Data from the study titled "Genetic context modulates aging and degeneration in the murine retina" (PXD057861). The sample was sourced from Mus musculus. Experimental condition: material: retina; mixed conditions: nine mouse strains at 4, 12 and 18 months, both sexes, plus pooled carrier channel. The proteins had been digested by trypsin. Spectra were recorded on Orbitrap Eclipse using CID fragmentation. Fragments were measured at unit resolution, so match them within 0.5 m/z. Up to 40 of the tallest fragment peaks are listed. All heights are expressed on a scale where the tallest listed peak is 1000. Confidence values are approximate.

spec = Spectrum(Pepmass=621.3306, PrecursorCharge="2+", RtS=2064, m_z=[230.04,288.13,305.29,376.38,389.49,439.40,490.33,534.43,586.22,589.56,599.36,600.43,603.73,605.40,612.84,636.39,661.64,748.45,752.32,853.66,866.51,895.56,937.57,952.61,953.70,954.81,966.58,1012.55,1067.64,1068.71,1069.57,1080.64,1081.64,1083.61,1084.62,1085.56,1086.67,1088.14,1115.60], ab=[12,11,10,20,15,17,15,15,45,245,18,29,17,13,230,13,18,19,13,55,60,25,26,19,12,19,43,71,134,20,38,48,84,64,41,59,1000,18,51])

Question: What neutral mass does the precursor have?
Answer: First m/z − 1.00728, then × 2: 1240.647 Da.

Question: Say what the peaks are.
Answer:
866.51 → y8
376.38 → b1 +(+304.21)-A
748.45 → b5
895.56 → b6 +F
966.58 → b7 +A
1067.64 → b8 +T
1068.71 → b8+i

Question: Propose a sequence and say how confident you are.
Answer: (+304.21)-ANGNSFATR
Confidence: 0.99

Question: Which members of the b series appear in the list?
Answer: b1, b5, b6, b7 and b8.

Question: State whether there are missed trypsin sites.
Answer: The peptide contains none.

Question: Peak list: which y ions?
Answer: y8.

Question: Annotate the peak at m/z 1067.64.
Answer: Peak at m/z 1067.64, assigned b8: the first 8 residues (ANGNSFAT), charge 1+.